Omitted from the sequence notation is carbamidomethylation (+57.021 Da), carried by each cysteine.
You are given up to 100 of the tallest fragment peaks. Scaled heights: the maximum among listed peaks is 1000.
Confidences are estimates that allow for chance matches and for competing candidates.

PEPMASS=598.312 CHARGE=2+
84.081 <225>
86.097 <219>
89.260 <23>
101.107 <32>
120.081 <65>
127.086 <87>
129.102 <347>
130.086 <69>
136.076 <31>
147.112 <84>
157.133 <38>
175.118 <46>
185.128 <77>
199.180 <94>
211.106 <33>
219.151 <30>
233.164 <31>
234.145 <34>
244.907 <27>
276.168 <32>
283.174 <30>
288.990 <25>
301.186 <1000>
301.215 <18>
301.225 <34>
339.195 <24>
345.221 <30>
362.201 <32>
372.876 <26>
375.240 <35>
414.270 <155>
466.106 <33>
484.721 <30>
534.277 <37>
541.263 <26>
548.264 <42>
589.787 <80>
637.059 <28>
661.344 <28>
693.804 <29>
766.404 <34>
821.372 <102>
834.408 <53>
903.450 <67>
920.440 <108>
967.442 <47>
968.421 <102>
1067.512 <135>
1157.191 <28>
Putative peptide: KFVCIADQSK (very high, 99%)
Explained intensity: 43%
Cleavages seen: 8 of 9
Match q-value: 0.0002
Observed mass: 1194.609 Da
Peak identities:
147.112 y1+
234.145 y2+
362.201 y3+
548.264 y5+
661.344 y6+
821.372 y7+
920.440 y8+
1067.512 y9+
276.168 b2+
375.240 b3+
834.408 b7+
129.102 y1-H2O+
130.086 y1-NH3+
101.107 a1+
589.787 precursor-NH3++
84.081 imm K-NH3
86.097 imm L/I
120.081 imm F

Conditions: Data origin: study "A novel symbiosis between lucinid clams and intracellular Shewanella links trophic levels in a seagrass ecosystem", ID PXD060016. Digestion: trypsin. Acquired on Q Exactive HF with HCD.